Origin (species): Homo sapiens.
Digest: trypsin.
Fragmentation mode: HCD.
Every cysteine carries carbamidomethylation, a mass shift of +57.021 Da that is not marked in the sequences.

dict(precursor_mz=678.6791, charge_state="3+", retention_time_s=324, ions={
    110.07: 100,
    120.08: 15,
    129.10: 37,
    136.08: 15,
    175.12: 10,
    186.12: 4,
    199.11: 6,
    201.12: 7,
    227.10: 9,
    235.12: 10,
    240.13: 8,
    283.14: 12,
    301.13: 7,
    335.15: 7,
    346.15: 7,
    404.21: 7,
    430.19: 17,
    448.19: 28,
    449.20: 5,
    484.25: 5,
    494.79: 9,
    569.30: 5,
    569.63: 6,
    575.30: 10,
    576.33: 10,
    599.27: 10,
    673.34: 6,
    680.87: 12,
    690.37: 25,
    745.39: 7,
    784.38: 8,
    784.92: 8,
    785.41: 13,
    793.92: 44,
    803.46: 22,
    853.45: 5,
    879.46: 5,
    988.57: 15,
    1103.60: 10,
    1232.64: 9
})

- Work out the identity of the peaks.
  H immonium = 110.07 | F immonium = 120.08 | Y immonium = 136.08 | y1 = 175.12 | internal GK = 186.12 | internal PE-28 = 199.11 | internal PE = 227.10 | internal HP = 235.12 | a2 = 283.14 | internal YH = 301.13 | y2 = 335.15 | b3-18 = 430.19 | y8^2 = 494.79 | y14^3 = 575.30 | y4 = 576.33 | internal PEKED = 599.27 | y5-17 = 673.34 | y11^2 = 680.87 | y5 = 690.37 | y12^2 = 745.39 | b6-18 = 784.38 | y13-18^2 = 784.92 | y13-17^2 = 785.41 | y13^2 = 793.92 | y6 = 803.46 | y14-18^2 = 853.45 | y8 = 988.57 | y9 = 1103.60 | y10 = 1232.64

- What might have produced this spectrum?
  1. FYHPEKEDGKLNKLCR (near certain)